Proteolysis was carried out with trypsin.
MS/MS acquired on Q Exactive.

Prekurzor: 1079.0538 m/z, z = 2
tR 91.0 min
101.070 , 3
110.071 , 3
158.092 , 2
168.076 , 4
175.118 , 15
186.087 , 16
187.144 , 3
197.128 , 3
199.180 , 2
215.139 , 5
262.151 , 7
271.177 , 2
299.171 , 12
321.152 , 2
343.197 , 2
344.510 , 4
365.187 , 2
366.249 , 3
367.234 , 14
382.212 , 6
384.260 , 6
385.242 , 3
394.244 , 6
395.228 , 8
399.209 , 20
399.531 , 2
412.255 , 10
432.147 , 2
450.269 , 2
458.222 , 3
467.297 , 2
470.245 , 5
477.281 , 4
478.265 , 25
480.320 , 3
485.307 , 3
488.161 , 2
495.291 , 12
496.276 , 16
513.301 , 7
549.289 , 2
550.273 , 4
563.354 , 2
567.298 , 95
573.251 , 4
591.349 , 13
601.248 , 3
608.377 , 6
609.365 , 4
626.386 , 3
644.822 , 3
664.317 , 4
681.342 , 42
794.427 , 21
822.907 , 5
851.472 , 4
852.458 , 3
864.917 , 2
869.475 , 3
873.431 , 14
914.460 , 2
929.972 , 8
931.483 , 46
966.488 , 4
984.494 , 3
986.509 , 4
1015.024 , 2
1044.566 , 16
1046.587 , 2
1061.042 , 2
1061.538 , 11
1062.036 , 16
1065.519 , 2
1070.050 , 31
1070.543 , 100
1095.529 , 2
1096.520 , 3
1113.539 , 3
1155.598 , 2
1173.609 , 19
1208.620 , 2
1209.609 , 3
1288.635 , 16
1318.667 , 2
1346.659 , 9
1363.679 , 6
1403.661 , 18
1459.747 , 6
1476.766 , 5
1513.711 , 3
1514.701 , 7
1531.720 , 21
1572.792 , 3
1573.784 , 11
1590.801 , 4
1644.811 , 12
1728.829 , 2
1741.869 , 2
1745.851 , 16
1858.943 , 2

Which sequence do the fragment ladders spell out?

Precursor: m/z 1079.0538; charge: 2+; neutral mass: 2156.093 Da.

y series, read from the C-terminus, beginning at water plus a proton (19.018):
y1 175.118: +156.100 = R
y2 262.151: +87.033 = S
y3 399.209: +137.058 = H
y4 470.245: +71.036 = A
y5 567.298: +97.053 = P
y6 681.342: +114.044 = N
y7 794.427: +113.085 = L/I
y8 931.483: +137.056 = H
y9 1044.566: +113.083 = L/I
y10 1173.609: +129.043 = E
y11 1288.635: +115.026 = D
y12 1403.661: +115.026 = D
y13 1531.720: +128.059 = Q
y14 1644.811: +113.091 = L/I
y15 1745.851: +101.040 = T
y16 1858.943: +113.092 = L/I
Delta mass, final y ion to intact peptide (MH+): 298.16 = an unassigned stretch

b ions, from the N-terminus, starting at a proton (1.007):
b2 186.087: +185.080 = a gap that fits A + N, or G + Q (order open)
b3 299.171: +113.084 = L/I
b4 412.255: +113.084 = L/I
b5 513.301: +101.046 = T
b6 626.386: +113.085 = L/I
b8 869.475: +243.089 = a gap that fits D + Q, or E + N, or G + W (order open)
b9 984.494: +115.019 = D
b10 1113.539: +129.045 = E
b12 1363.679: +250.140 = a gap that fits H + L/I (order open)
b13 1476.766: +113.087 = L/I
b14 1590.801: +114.035 = N

Sequence with mass gaps: <185.080>LLTLQDDELHLNPAHSR. I and L are not distinguished.

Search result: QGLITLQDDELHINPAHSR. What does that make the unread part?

185.080 = QG (calculated 185.080)
The whole peptide comes to 2156.097 Da, against 2156.093 measured.

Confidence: near certain
Annotation: a1 101.07, immonium H 110.07, a2 158.09, b2-H2O 168.08, y1 175.12, b2 186.09, internal IT-CO 187.14, internal IT-H2O 197.13, internal IT 215.14, y2 262.15, a3 271.18, b3 299.17, internal TLQ 343.20, a4 384.26, internal GLIT 385.24, b4-H2O 394.24, b4-NH3 395.23, y3 399.21, b4 412.26, internal TLQD 458.22, y4 470.25, a5 485.31, internal QDDE 488.16, b5-H2O 495.29, b5-NH3 496.28, b5 513.30, y5-H2O 549.29, y5-NH3 550.27, y5 567.30, b6-H2O 608.38, b6-NH3 609.37, b6 626.39, y11++ 644.82, y6-NH3 664.32, y6 681.34, y7 794.43, y14++ 822.91, y15-NH3++ 864.92, b8 869.48, y15++ 873.43, y8-NH3 914.46, y16++ 929.97, y8 931.48, b9-H2O 966.49, b9 984.49, y17++ 986.51, y18++ 1015.02, y9 1044.57, precursor-H2O++ 1070.05, precursor-NH3++ 1070.54, b10-H2O 1095.53, b10-NH3 1096.52, b10 1113.54, y10-H2O 1155.60, y10 1173.61, b11-H2O 1208.62, y11 1288.64, b12-NH3 1346.66, b12 1363.68, y12 1403.66, b13-NH3 1459.75, b13 1476.77, y13-H2O 1513.71, y13-NH3 1514.70, y13 1531.72, b14-H2O 1572.79, b14-NH3 1573.78, b14 1590.80, y14 1644.81, y15-NH3 1728.83, b16-NH3 1741.87, y15 1745.85, y16 1858.94